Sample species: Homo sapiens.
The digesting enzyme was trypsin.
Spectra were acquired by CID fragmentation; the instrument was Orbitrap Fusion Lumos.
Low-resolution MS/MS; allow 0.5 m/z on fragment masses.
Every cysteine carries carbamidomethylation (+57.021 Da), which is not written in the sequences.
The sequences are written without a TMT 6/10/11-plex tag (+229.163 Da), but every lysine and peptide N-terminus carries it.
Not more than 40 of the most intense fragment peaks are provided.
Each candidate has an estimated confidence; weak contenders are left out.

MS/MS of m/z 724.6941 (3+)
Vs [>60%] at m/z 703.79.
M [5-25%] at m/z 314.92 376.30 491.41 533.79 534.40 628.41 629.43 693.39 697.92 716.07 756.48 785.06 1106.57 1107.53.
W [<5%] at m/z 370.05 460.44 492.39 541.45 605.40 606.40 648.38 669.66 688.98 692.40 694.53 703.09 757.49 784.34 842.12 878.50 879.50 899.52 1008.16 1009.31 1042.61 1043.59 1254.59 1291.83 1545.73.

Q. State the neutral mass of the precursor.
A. The value is 2171.060 Da, the product of (m/z − 1.00728) and 3.

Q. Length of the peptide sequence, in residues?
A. 14 amino acid residues.

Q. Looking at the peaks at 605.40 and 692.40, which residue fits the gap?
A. Gap of 87.00 observed, consistent with residue mass 87.03 for serine (S).

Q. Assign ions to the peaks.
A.
mz,ion
376.30,y_1
491.41,y_2
628.41,y_3
314.92,y_3 2+
756.48,y_4
460.44,y_5 2+
533.79,y_6 2+
784.34,y_11 2+
842.12,y_12 2+
605.40,b_3
692.40,b_4
878.50,b_6
1106.57,b_8
703.79,y_9-H2O 2+ or y_9-NH3 2+
492.39,y_2 isotope
606.40,b_3 isotope
629.43,y_3 isotope
757.49,y_4 isotope
879.50,b_6 isotope

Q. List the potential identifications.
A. IM(ox)DSGELDFYQHDK
Certainty: 99%
Next best: none